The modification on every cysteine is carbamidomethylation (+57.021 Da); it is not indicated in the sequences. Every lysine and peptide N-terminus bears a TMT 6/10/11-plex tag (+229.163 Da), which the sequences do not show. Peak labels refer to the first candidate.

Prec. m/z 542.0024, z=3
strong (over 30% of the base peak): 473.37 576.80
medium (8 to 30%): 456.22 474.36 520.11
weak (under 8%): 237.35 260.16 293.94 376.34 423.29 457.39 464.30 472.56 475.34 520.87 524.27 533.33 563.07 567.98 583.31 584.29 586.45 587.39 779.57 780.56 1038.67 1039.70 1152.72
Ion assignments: 376.34 -> y1 +K; 473.37 -> y2 +P; 237.35 -> y2 2+; 586.45 -> y3 +L; 779.57 -> b5; 1038.67 -> b7 +MQ; 520.11 -> b7 2+; 576.80 -> b8 2+ +L; 474.36 -> y2 isotope
Proposed peptide: ILPPEMQLPK [99%]
Mods: only the fixed ones; Monoisotopic mass: 1622.9835 Da; Mass error: +1.1 ppm; Share of listed intensity explained: 81%; Bond coverage: 4 of 9; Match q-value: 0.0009; Protein: Protocadherin Fat 1 (FAT1, Q14517); Residues: 2693-2702; Organism: Homo sapiens; Neutral mass: 1622.985 Da; Order not fixed by the main ion series: I1-E5, M6-Q7

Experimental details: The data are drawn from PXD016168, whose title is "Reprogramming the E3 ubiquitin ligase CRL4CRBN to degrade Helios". organism=Homo sapiens. Sample conditions: run type: fraction series; strain: Jurkat; material: cells; health: T-cell acute lymphoblastic leukemia cell line; time: 4 hours; tmt channels: vehicle (DMSO) x3, ALV1 1 µM, ALV2 1 µM; fraction: 22. Digestion was done with trypsin. Instrument used: Orbitrap Fusion Lumos. Fragmentation used: CID. MS2 resolution: low (0.5 m/z tolerance).